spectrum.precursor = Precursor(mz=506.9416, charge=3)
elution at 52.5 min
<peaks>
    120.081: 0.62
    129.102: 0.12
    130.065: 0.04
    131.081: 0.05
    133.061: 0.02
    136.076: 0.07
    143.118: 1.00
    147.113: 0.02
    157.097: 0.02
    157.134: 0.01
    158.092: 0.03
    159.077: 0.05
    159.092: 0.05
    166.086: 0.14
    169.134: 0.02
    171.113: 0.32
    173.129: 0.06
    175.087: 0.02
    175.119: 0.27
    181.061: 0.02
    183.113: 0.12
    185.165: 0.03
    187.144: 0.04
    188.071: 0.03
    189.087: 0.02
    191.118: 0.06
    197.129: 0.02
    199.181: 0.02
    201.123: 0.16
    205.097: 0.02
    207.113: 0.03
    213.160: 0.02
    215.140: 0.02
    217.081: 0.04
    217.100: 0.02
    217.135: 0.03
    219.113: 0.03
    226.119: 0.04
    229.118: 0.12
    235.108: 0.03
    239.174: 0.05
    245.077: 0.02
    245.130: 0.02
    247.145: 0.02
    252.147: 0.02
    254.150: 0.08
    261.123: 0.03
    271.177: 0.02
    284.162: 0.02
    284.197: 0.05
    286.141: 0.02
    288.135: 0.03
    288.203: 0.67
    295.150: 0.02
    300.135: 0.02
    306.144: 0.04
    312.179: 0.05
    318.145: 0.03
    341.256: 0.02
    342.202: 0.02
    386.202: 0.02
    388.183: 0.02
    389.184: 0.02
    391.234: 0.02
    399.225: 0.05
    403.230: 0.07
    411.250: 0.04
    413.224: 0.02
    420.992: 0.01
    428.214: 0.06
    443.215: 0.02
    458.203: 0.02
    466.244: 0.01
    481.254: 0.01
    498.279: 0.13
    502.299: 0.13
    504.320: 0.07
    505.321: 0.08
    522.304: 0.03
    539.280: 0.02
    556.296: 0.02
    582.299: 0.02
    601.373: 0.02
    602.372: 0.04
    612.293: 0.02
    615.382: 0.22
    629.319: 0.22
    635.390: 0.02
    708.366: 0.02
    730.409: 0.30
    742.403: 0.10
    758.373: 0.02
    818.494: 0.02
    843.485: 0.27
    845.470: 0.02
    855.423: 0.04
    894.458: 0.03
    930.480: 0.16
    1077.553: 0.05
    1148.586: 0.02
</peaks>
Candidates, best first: {"GIISAFSTIMSVHR": 0.99}
Modified residues: none
Molecular formula: C67H111N19O19S
Theoretical neutral mass: 1517.8024 Da
Mass error: +0.4 ppm
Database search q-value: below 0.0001
Source protein: ATP synthase peripheral stalk subunit OSCP, mitochondrial (Atp5po, Q9DB20)
Position in protein: 123-136
Species: Mus musculus
Specificity: one end was not made by the enzyme
Order taken from the database: G1-I2, S7-T8
Fragment matches: 143.12 is a(2), 120.08 is F immonium, 171.11 is b(2), 175.12 is y(1), 629.32 is y(5), 930.48 is y(8), 201.12 is int(IS), 498.28 is y(4), 183.11 is int(IS-H2O), 742.40 is y(6), 173.13 is int(IS-CO), 191.12 is int(AF-CO), 312.18 is y(2), 159.08 is int(SA), 1077.55 is y(9), 284.20 is b(3), 131.08 is int(SA-CO), 187.14 is int(TI-CO), 306.14 is int(SAF), 411.25 is y(3), 235.11 is int(FS), 219.11 is int(AF), 158.09 is y(1)-NH3, 207.11 is int(FS-CO), 217.14 is int(IM-CO), 288.14 is int(SAF-H2O), 1148.59 is y(10), 197.13 is int(TI-H2O), 539.28 is y(9)++, 245.13 is int(IM), 413.22 is y(7)-H2O++, 215.14 is int(TI), 189.09 is int(ST), 612.29 is y(5)-NH3, 295.15 is y(2)-NH3, 481.25 is y(4)-NH3

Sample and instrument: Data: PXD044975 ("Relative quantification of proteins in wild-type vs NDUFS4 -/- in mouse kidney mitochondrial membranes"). The sample under study is from Mus musculus. The sample: material: kidney mitochondrial membranes; genotype: wild type; health: healthy; time: age 4-5 weeks. Proteins were proteolysed with trypsin. The fragmentation method was HCD, and the measurements were made on Q Exactive HF.